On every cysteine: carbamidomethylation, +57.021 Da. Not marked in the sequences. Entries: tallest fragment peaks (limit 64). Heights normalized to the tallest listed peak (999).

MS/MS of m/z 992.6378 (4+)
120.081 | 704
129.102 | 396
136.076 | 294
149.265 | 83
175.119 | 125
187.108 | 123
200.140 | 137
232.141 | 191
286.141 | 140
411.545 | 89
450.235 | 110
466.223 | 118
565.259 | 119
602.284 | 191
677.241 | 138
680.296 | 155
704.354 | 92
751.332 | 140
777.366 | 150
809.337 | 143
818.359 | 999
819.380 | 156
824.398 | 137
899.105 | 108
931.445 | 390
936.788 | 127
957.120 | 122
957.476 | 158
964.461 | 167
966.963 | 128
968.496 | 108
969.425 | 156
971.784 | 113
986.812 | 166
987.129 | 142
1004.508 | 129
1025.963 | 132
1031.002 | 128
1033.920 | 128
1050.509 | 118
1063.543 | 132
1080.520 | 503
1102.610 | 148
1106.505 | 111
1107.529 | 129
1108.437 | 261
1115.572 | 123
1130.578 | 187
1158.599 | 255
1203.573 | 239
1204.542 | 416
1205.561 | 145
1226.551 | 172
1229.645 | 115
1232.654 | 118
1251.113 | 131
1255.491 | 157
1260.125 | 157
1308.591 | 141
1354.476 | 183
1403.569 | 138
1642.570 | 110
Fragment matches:
- y1 +R, 175.12
- y4 +STS, 450.24
- y5 +D, 565.26
- y6 +D, 680.30
- y7 +E, 809.34
- y11++, 677.24
- b8, 931.45
- b8++, 466.22
- b14++, 777.37
- y11-H3PO4, 1255.49
- imm(F), 120.08
- imm(Y), 136.08
Match: RREPGGYDSSSTLM(ox)SS(ph)ELETTSFFDS(ph)DEDDSTSR
Reliability: 10%
Next best: RREPGGYDSSSTLM(ox)SSELET(ph)TSFFDS(ph)DEDDSTSR (10%); RREPGGYDSSSTLM(ox)SSELETTS(ph)FFDS(ph)DEDDSTSR (10%); RREPGGYDSSSTLM(ox)S(ph)SELETTSFFDS(ph)DEDDSTSR (5%)
Precursor neutral mass: 3966.522 Da

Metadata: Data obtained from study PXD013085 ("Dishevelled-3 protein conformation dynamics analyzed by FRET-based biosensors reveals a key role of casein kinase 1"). Sample from Homo sapiens. Sample details: strain: HEK293; material: immunoprecipitated FLAG-DVL3 gel band from cells; genotype: FLAG-DVL3 overexpression; extract: TiO2 phosphopeptide enrichment; method: nanoLC-MS/MS DDA HCD, 65 min gradient. The proteins had been digested by trypsin. Method used for fragmentation: HCD.